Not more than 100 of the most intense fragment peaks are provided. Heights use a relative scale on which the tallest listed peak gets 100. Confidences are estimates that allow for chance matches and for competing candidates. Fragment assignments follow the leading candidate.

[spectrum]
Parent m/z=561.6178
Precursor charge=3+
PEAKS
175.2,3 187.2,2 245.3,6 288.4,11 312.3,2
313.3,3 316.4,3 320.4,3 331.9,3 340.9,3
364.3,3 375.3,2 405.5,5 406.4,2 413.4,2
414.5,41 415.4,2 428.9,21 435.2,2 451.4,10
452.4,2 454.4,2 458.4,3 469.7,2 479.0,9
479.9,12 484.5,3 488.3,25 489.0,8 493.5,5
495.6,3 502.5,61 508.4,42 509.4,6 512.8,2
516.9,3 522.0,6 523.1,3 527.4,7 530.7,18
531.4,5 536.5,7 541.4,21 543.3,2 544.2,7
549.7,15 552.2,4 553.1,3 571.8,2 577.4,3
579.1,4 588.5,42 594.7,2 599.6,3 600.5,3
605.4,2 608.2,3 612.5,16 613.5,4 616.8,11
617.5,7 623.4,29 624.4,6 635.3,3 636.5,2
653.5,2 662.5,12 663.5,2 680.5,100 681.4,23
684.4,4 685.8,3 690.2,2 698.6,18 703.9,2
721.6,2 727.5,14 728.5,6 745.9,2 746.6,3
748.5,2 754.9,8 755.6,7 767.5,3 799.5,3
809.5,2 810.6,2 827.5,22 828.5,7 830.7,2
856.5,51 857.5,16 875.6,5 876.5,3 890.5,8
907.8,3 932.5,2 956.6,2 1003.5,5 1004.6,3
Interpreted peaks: y1 at 175.2 | y2 at 288.4 | y3 at 451.4 | y4 at 508.4 | y5 at 623.4 | y6 at 680.5 | y7 at 827.5 | y7^2 at 414.5 | y8 at 956.6 | y8^2 at 479.0 | b3 at 313.3 | b5 at 541.4 | b6 at 612.5 | b7 at 727.5 | b7^2 at 364.3 | b8 at 856.5 | b8^2 at 428.9 | b9^2 at 502.5 | b10^2 at 530.7 | b11^2 at 588.5 | b12^2 at 616.8 | b13^2 at 698.6 | b14^2 at 754.9 | y6-H2O at 662.5 | y3 iso1 at 452.4 | y4 iso1 at 509.4 | b6 iso1 at 613.5 | y5 iso1 at 624.4 | y6-H2O iso1 at 663.5 | y6 iso1 at 681.4 | b7 iso1 at 728.5 | y7 iso1 at 828.5 | b8 iso1 at 857.5
Sequence: KLADIADEFGDGYIR - 0.99
Precursor mass error: +0.2 ppm; Matched intensity: 71%; Backbone bonds with an ion: 11 of 14; Residues the ladder does not order: K1-A3, D4-I5

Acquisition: Organisms in this study: Bathymodiolus thermophilus and Bathymodiolus azoricus. Sample details: material: gill tissue. The digest was prepared with trypsin. The fragment scans are low resolution (about ±0.5 m/z).